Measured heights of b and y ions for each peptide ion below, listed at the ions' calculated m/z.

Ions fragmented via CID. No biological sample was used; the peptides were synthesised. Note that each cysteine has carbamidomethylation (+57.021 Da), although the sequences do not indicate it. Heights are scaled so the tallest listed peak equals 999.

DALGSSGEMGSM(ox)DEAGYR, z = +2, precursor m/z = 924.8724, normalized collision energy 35
300.155 13 b3
338.182 101 y2
357.177 76 b4
395.204 354 y3
444.209 126 b5
466.241 417 y4
501.203 38 y9(2+)
531.241 76 b6
588.262 114 b7
595.283 215 y5
631.245 126 y11(2+)
659.756 25 y12(2+)
703.272 89 y13(2+)
710.310 316 y6
717.305 278 b8
746.788 190 y14(2+)
775.298 696 y15(2+)
831.840 557 y16(2+)
848.345 405 b9
857.346 202 y7
867.359 114 y17(2+)
905.367 164 b10
944.378 303 y8
992.399 51 b11
1001.399 999 y9
1132.440 683 y10
1139.434 101 b12
1254.461 139 b13
1261.482 240 y11
1318.504 506 y12
1383.504 152 b14
1405.536 430 y13
1454.541 215 b15
1492.568 126 y14
1511.562 63 b16
1549.589 126 y15
1674.626 126 b17

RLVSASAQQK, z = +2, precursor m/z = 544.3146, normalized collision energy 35
275.171 71 y2
343.203 24 b7(2+)
369.261 190 b3
407.233 48 b8(2+)
456.293 143 b4
471.262 71 b9(2+)
474.267 71 y4
527.330 309 b5
561.299 71 y5
614.362 262 b6
632.336 24 y6
685.399 476 b7
719.368 71 y7
813.458 999 b8
818.437 48 y8
931.521 71 y9
941.516 547 b9

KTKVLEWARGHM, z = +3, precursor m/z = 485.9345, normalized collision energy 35
150.058 40 y1
230.150 40 b2
287.117 10 y2
344.139 10 y3
358.245 10 b3
379.182 170 y6(2+)
443.263 70 b7(2+)
457.313 30 b4
500.240 80 y4
549.779 160 y9(2+)
556.832 30 b9(2+)
570.397 20 b5
571.277 70 y5
585.343 10 b10(2+)
613.827 360 y10(2+)
653.873 420 b11(2+)
664.351 999 y11(2+)
699.440 60 b6
757.356 70 y6
886.399 30 y7
999.483 20 y8
1098.551 10 y9

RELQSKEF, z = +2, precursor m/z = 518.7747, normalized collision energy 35
166.086 30 y1
286.151 20 b2
295.129 30 y2
371.714 30 b6(2+)
399.235 40 b3
423.224 30 y3
436.235 999 b7(2+)
510.256 240 y4
527.294 230 b4
614.326 170 b5
742.421 529 b6
751.398 10 y6
871.463 20 b7

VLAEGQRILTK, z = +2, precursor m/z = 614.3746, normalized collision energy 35
213.160 230 b2
248.160 290 y2
284.197 120 b3
361.245 140 y3
377.714 40 b7(2+)
408.259 110 y7(2+)
413.239 70 b4
434.256 50 b8(2+)
470.261 10 b5
472.780 140 y8(2+)
474.329 110 y4
490.798 40 b9(2+)
508.298 999 y9(2+)
541.322 40 b10(2+)
564.840 500 y10(2+)
598.320 20 b6
630.430 150 y5
754.421 190 b7
758.488 60 y6
815.510 659 y7
867.505 340 b8
944.552 270 y8
980.589 919 b9
1015.589 679 y9
1081.636 450 b10
1128.674 10 y10

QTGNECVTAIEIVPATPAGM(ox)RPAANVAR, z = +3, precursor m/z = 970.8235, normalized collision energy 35
530.221 20 b5
613.825 70 y12(2+)
664.349 40 y13(2+)
698.394 20 y7
699.867 20 y14(2+)
748.394 999 y15(2+)
789.320 20 b7
797.928 330 y16(2+)
854.495 230 y8
890.367 30 b8
918.991 440 y18(2+)
1011.052 220 y20(2+)
1058.552 40 y10
1061.576 460 y21(2+)
1074.488 20 b10
1111.110 130 y22(2+)
1191.125 220 y23(2+)
1203.531 10 b11
1226.642 10 y12
1255.646 60 y24(2+)
1312.668 30 y25(2+)
1316.615 10 b12
1341.179 160 y26(2+)
1398.727 50 y14
1415.683 50 b13

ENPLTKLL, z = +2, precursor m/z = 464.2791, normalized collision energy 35
132.102 36 y1
244.093 325 b2
245.186 361 y2
341.146 48 b3
342.190 48 b6(2+)
342.736 903 y6(2+)
373.281 493 y3
398.732 686 b7(2+)
454.230 421 b4
474.329 397 y4
555.277 48 b5
587.413 60 y5
683.372 96 b6
684.465 999 y6
796.456 265 b7
798.508 36 y7

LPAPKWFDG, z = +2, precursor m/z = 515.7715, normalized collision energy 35
191.066 20 y2
211.144 80 b2
282.181 80 b3
338.135 10 y3
375.184 40 y6(2+)
410.703 130 y7(2+)
420.742 20 b7(2+)
459.229 999 y8(2+)
478.255 260 b8(2+)
507.329 100 b5
652.309 40 y5
693.408 40 b6
749.362 340 y6
820.399 230 y7
840.477 70 b7
917.452 70 y8

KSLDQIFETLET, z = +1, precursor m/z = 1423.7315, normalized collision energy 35
444.245 20 b4
572.304 30 b5
685.388 120 b6
832.456 100 b7
961.499 250 b8
980.494 40 y8
1062.547 260 b9
1175.631 639 b10
1304.673 999 b11

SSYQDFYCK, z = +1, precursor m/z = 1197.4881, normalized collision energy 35
466.193 30 b4
470.207 549 y3
581.220 110 b5
617.275 999 y4
728.289 200 b6
732.302 589 y5
860.361 210 y6
891.352 280 b7
1023.424 500 y7
1051.383 140 b8
1110.456 60 y8

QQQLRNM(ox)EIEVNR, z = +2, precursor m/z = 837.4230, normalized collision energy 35
388.230 666 y3
630.357 999 y5
709.364 333 y11(2+)
773.394 999 y12(2+)
1044.489 666 b8
1286.616 666 b10

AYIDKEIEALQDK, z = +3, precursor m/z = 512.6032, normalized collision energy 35
235.108 120 b2
262.140 10 y2
287.663 10 y5(2+)
348.192 20 b3
390.198 30 y3
408.727 10 y7(2+)
417.224 10 b7(2+)
481.745 40 b8(2+)
503.282 60 y4
537.295 20 y9(2+)
574.320 110 y5
594.809 180 y10(2+)
651.351 999 y11(2+)
703.362 60 y6
720.356 30 b6
732.883 30 y12(2+)
833.440 30 b7
962.483 10 b8

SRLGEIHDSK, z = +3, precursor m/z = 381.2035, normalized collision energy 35
147.113 30 y1
175.090 20 y3(2+)
234.145 400 y2
243.619 110 y4(2+)
272.148 20 b5(2+)
300.161 290 y5(2+)
328.690 20 b6(2+)
349.172 80 y3
357.224 50 b3
397.219 80 b7(2+)
414.246 30 b4
449.735 30 y8(2+)
454.733 999 b8(2+)
486.231 100 y4
498.249 90 b9(2+)
527.786 10 y9(2+)
543.289 310 b5
599.315 10 y5
656.373 100 b6